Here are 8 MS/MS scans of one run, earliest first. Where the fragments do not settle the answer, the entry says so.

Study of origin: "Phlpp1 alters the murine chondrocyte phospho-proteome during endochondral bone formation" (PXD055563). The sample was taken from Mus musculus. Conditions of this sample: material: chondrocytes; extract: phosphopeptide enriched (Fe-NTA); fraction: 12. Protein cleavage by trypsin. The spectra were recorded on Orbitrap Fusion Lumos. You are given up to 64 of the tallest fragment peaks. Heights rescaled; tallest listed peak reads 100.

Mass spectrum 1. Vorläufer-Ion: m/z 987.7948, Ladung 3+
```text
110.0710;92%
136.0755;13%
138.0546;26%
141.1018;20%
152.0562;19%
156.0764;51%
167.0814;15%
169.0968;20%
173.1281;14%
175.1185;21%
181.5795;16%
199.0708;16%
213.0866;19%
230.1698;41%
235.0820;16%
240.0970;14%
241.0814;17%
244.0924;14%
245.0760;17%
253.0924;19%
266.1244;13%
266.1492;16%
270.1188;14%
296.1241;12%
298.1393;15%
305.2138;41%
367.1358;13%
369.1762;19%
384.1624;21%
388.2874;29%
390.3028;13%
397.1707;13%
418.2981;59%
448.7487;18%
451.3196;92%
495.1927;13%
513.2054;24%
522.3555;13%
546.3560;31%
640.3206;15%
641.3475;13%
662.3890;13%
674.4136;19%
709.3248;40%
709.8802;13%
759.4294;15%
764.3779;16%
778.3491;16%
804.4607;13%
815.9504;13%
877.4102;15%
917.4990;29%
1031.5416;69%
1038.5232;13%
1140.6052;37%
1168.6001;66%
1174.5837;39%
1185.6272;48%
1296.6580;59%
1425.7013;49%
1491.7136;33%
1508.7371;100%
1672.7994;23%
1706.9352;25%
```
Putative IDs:
#1 [TMTpro]-LQQENNHQETYPLSVS[Phospho]PVENNH	very likely
Chemical formula: C117[13C]7H191N34[15N]2O46P
Intensity explained: 58%
Organism: Mus musculus
Termini: one end was not made by the enzyme
Order taken from the database: E4-N5, T10-S16, P17-V18
Interpreted peaks: 156.0764 y1 | 270.1188 y2 | 384.1624 y3 | 513.2054 y4 | 709.3248 y6 | 418.2981 b1 | 546.3560 b2 | 674.4136 b3 | 917.4990 b5 | 1031.5416 b6 | 1168.6001 b7 | 1296.6580 b8 | 1425.7013 b9 | 253.0924 y2-NH3 | 367.1358 y3-NH3 | 495.1927 y4-H2O | 778.3491 y7-H3PO4 | 877.4102 y8-H3PO4 | 1174.5837 y11-H3PO4 | 640.3206 b8-NH3++ | 1508.7371 b10-H2O | 1672.7994 b11-NH3 | 390.3028 a1 | 1140.6052 a7 | 244.0924 int. EN | 266.1244 int. HQ | 110.0710 immonium H | 136.0755 immonium Y | 305.2138 intact tag

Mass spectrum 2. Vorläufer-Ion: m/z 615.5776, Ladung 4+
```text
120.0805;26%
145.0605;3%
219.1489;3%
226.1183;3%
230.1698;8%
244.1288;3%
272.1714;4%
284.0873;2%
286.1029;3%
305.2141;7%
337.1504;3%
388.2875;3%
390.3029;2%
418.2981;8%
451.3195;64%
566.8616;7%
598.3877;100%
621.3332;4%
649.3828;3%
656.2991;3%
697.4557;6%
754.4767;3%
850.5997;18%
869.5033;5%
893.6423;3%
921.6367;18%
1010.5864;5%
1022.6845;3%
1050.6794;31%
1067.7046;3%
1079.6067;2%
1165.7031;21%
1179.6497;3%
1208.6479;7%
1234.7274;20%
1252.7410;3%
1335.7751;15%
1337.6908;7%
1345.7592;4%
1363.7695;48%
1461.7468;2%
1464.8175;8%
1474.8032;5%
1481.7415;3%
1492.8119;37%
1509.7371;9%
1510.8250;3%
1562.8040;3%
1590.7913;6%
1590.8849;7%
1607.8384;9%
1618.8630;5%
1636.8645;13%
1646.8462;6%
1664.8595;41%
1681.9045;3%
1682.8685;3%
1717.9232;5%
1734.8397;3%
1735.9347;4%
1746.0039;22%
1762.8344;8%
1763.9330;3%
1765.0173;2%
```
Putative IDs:
#1 [TMTpro]-IK[TMTpro]AEDS[Phospho]EEN[Deamidated]GVFK[TMTpro]	very likely
Chemical formula: C87[13C]21H175N18[15N]6O37P
Intensity explained: 71%
Organism: Mus musculus
Order taken from the database: S6-E7
Interpreted peaks: 451.3195 y1 | 598.3877 y2 | 697.4557 y3 | 754.4767 y4 | 869.5033 y5 | 418.2981 b1 | 850.5997 b2 | 921.6367 b3 | 1050.6794 b4 | 1165.7031 b5 | 1461.7468 b7 | 1590.7913 b8 | 1762.8344 b10 | 1234.7274 b6-H3PO4 | 1363.7695 b7-H3PO4 | 1492.8119 b8-H3PO4 | 1607.8384 b9-H3PO4 | 1664.8595 b10-H3PO4 | 1763.9330 b11-H3PO4 | 390.3029 a1 | 893.6423 a3 | 1022.6845 a4 | 1562.8040 a8 | 1734.8397 a10 | 120.0805 immonium F | 305.2141 intact tag

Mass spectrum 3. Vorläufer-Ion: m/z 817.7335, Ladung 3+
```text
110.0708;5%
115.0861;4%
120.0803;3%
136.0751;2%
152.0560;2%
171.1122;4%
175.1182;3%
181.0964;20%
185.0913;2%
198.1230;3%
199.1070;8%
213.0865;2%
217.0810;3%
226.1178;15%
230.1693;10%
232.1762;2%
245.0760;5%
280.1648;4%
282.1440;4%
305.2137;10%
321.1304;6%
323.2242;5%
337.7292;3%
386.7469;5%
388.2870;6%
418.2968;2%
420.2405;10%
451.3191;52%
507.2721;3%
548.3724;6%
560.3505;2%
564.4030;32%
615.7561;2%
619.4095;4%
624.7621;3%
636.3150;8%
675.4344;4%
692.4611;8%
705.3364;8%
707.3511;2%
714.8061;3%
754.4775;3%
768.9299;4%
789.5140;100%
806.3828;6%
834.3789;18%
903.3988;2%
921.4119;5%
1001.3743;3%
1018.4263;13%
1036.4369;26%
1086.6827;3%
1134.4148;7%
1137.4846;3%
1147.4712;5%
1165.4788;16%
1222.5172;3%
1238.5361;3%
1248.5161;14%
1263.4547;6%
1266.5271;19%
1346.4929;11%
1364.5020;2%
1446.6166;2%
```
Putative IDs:
#1 [TMTpro]-DSES[Phospho]ESDETPTVPQLK[TMTpro] picked at isotope +1	very likely
Chemical formula: C88[13C]14H167N20[15N]4O42P
Intensity explained: 74%
Organism: Mus musculus
Order taken from the database: S4-D7, P10-V12
Interpreted peaks: 451.3191 y1 | 564.4030 y2 | 692.4611 y3 | 789.5140 y4 | 1086.6827 y7 | 420.2405 b1 | 507.2721 b2 | 636.3150 b3 | 1134.4148 b7 | 1263.4547 b8 | 1364.5020 b9 | 675.4344 y3-NH3 | 386.7469 y4-NH3++ | 705.3364 b4-H3PO4 | 834.3789 b5-H3PO4 | 921.4119 b6-H3PO4 | 1001.3743 b6-H2O | 1036.4369 b7-H3PO4 | 1165.4788 b8-H3PO4 | 1266.5271 b9-H3PO4 | 1346.4929 b9-H2O | 171.1122 int. TP-CO | 181.0964 int. TP-H2O | 198.1230 int. PQ-CO | 199.1070 int. TP | 217.0810 int. SE | 226.1178 int. PQ | 245.0760 int. DE | 305.2137 intact tag

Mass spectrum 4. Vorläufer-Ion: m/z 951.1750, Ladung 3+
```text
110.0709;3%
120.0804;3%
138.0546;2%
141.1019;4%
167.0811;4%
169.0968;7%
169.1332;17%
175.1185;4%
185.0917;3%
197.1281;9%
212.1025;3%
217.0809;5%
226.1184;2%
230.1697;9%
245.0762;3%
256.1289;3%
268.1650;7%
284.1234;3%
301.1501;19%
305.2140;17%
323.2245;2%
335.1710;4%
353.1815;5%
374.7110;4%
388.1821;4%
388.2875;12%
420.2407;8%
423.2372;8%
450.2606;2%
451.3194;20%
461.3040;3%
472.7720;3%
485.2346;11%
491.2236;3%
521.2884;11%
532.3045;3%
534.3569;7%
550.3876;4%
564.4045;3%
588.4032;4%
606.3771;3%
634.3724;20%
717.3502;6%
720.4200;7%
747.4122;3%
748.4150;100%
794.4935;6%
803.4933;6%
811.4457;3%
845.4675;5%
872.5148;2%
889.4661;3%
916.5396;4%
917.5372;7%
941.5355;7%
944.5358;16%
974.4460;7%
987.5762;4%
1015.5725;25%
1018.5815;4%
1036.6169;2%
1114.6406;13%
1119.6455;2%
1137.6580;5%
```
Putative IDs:
#1 [TMTpro]-DTLNPVAVPVSS[Phospho]PTATK[TMTpro]PSPAN	likely
#2 [TMTpro]-DTLNPVAVPVS[Phospho]SPTATK[TMTpro]PSPAN	long shot
#3 [TMTpro]-DTLNPVAVPVSSPT[Phospho]ATK[TMTpro]PSPAN	long shot
Organism: Mus musculus
Interpreted peaks (top candidate): 301.1501 y3 | 388.1821 y4 | 485.2346 y5 | 917.5372 y6 | 1018.5815 y7 | 420.2407 b1 | 521.2884 b2 | 634.3724 b3 | 748.4150 b4 | 845.4675 b5 | 944.5358 b6 | 1015.5725 b7 | 1114.6406 b8 | 284.1234 y3-NH3 | 606.3771 a3 | 720.4200 a4 | 916.5396 a6 | 987.5762 a7 | 141.1019 int. PA-CO | 167.0811 int. PS-H2O | 169.0968 int. PA | 169.1332 int. PV-CO | 185.0917 int. PS | 197.1281 int. PV | 212.1025 int. NP | 256.1289 int. SPA | 268.1650 int. PVA | 353.1815 int. PSPA | 534.3569 int. TK[TMTpro] | 803.4933 int. PTATK[TMTpro] | 305.2140 intact tag

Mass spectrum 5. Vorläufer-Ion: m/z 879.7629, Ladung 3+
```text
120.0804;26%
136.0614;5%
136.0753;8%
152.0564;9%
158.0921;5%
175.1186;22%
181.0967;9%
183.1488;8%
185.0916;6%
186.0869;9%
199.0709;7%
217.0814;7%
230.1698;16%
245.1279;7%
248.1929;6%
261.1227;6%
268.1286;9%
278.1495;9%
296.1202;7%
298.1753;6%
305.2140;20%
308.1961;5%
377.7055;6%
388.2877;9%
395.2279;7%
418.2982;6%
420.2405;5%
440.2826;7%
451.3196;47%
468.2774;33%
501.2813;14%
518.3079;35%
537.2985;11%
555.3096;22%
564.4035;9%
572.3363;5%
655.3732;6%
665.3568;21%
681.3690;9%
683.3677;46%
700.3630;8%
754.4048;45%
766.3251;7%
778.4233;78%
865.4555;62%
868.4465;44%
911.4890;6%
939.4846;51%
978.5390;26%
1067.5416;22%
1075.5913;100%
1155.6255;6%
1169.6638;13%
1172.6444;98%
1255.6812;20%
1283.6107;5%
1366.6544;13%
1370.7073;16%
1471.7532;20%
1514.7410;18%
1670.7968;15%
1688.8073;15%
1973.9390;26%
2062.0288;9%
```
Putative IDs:
#1 [TMTpro]-YSQANAQTDT[Phospho]PPLSPYPFVR picked at isotope +1	near certain
Chemical formula: C110[13C]7H176N27[15N]2O38P
Intensity explained: 78%
Organism: Mus musculus
Order taken from the database: T8-D9, P17-V19
Interpreted peaks: 175.1186 y1 | 518.3079 y4 | 681.3690 y5 | 778.4233 y6 | 865.4555 y7 | 978.5390 y8 | 1075.5913 y9 | 1172.6444 y10 | 468.2774 b1 | 555.3096 b2 | 683.3677 b3 | 754.4048 b4 | 868.4465 b5 | 939.4846 b6 | 1067.5416 b7 | 1283.6107 b9 | 158.0921 y1-NH3 | 501.2813 y4-NH3 | 1155.6255 y10-NH3 | 1255.6812 y11-H3PO4 | 1370.7073 y12-H3PO4 | 1471.7532 y13-H3PO4 | 537.2985 b2-H2O | 665.3568 b3-H2O | 1366.6544 b10-H3PO4 | 440.2826 a1 | 655.3732 a3 | 911.4890 a6 | 185.0916 int. SP | 186.0869 int. AN | 199.0709 int. TD-H2O | 217.0814 int. TD | 245.1279 int. PF | 261.1227 int. PY | 298.1753 int. PLS | 308.1961 int. PPL | 395.2279 int. PPLS | 120.0804 immonium F | 136.0753 immonium Y | 305.2140 intact tag

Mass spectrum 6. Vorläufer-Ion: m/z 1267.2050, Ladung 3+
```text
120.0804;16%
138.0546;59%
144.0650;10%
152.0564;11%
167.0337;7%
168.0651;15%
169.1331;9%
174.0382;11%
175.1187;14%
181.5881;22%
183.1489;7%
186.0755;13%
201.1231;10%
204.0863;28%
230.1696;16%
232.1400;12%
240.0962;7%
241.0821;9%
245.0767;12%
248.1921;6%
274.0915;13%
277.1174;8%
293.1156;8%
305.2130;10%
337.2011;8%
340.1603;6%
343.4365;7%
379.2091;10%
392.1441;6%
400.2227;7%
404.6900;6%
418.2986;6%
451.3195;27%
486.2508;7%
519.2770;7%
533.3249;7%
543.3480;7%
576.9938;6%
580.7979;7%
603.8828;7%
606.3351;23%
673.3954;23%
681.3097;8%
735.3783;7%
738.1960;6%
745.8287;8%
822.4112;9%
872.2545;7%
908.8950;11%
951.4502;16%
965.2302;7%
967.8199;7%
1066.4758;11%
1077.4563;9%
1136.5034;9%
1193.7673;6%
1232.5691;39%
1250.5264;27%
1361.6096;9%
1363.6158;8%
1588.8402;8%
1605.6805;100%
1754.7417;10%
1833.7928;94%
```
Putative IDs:
#1 [TMTpro]-RPDGEEEDEEDIDLFEDIDS[Phospho]DESEGGLFGR picked at isotope +1	near certain
Chemical formula: C149[13C]7H234N37[15N]2O69P
Intensity explained: 54%
Organism: Mus musculus
Order taken from the database: R1-D3, G4-D8, I12-D13, L14-S20, G25-L27
Interpreted peaks: 175.1187 y1 | 232.1400 y2 | 379.2091 y3 | 606.3351 y6 | 735.3783 y7 | 822.4112 y8 | 951.4502 y9 | 1066.4758 y10 | 673.3954 b3 | 337.2011 b3++ | 1232.5691 b8 | 1361.6096 b9 | 681.3097 b9++ | 745.8287 b10++ | 1605.6805 b11 | 1833.7928 b13 | 1250.5264 y12-H3PO4 | 1363.6158 y13-H3PO4 | 1754.7417 y16-H3PO4 | 908.8950 b13-NH3++ | 245.0767 int. ED | 277.1174 int. FE | 392.1441 int. FED | 120.0804 immonium F | 305.2130 intact tag

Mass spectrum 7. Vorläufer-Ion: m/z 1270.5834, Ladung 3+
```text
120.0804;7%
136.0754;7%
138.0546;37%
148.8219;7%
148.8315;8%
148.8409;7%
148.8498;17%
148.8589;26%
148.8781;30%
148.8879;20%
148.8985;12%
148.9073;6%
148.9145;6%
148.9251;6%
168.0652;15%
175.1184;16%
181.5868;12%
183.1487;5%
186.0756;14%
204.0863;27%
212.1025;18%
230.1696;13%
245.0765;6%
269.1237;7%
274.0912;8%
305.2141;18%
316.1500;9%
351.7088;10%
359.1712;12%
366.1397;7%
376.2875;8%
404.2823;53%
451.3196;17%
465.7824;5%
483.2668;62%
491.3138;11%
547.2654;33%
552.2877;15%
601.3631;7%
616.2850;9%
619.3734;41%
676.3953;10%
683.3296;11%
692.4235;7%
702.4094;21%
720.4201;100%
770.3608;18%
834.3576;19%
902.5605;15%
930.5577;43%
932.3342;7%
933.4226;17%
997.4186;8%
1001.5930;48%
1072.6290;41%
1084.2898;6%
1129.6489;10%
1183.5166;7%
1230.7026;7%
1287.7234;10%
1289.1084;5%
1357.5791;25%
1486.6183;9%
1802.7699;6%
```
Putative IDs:
#1 [TMTpro]-VSQTPIAAGTGPNFSLSDLESSSYYSMS[Phospho]PGAM[Oxidation]R picked at isotope +1	very likely
Chemical formula: C154[13C]7H252N39[15N]2O59PS2
Intensity explained: 59%
Organism: Mus musculus
Order taken from the database: P5-I6, P12-Y25, S26-S28, P29-M32
Interpreted peaks: 175.1184 y1 | 547.2654 y5 | 932.3342 y8 | 404.2823 b1 | 491.3138 b2 | 619.3734 b3 | 720.4201 b4 | 930.5577 b6 | 1001.5930 b7 | 1072.6290 b8 | 1129.6489 b9 | 1230.7026 b10 | 1287.7234 b11 | 483.2668 y5-CH4SO | 616.2850 y6-H3PO4 | 834.3576 y8-H3PO4 | 997.4186 y9-H3PO4 | 601.3631 b3-H2O | 702.4094 b4-H2O | 376.2875 a1 | 692.4235 a4 | 902.5605 a6 | 212.1025 int. PN | 269.1237 int. GPN | 316.1500 int. LSD | 359.1712 int. PNF | 120.0804 immonium F | 136.0754 immonium Y | 305.2141 intact tag

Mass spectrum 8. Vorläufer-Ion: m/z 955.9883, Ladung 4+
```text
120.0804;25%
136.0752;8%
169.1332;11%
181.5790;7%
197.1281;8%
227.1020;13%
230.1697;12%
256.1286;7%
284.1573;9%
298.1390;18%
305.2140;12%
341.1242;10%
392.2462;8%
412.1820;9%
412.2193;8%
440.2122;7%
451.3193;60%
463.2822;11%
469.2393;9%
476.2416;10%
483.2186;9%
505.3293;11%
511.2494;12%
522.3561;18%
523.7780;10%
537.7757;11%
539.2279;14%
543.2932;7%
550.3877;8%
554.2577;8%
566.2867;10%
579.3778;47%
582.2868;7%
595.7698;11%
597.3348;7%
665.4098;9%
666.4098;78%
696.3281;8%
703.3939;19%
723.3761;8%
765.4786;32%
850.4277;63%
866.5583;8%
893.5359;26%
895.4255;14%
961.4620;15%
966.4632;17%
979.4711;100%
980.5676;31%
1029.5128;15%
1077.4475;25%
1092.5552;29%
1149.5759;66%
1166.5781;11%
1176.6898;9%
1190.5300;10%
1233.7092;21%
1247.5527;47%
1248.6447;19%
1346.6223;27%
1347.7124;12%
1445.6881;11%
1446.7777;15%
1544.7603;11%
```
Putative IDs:
#1 [TMTpro]-SLS[Phospho]EM[Oxidation]ELGVVVGGPEAAAAAAGGYGPVSGAVSGAK[TMTpro]	near certain
Chemical formula: C150[13C]14H269N38[15N]4O57PS
Intensity explained: 75%
Organism: Mus musculus
Order taken from the database: S3-E6, G12-Y24, P26-V27, G29-A30
Interpreted peaks: 451.3193 y1 | 522.3561 y2 | 579.3778 y3 | 666.4098 y4 | 765.4786 y5 | 893.5359 y7 | 980.5676 y8 | 1176.6898 y10 | 1233.7092 y11 | 392.2462 b1 | 505.3293 b2 | 1077.4475 b6 | 1190.5300 b7 | 1247.5527 b8 | 1346.6223 b9 | 1445.6881 b10 | 1544.7603 b11 | 703.3939 b4-H3PO4 | 850.4277 b5-H3PO4 | 979.4711 b6-H3PO4 | 1092.5552 b7-H3PO4 | 1149.5759 b8-H3PO4 | 1248.6447 b9-H3PO4 | 1347.7124 b10-H3PO4 | 1446.7777 b11-H3PO4 | 169.1332 int. PV-CO | 197.1281 int. PV | 227.1020 int. PE | 284.1573 int. PVS | 298.1390 int. PEA | 412.2193 int. PVSGA | 440.2122 int. PEAAA | 511.2494 int. PEAAAA | 136.0752 immonium Y | 305.2140 intact tag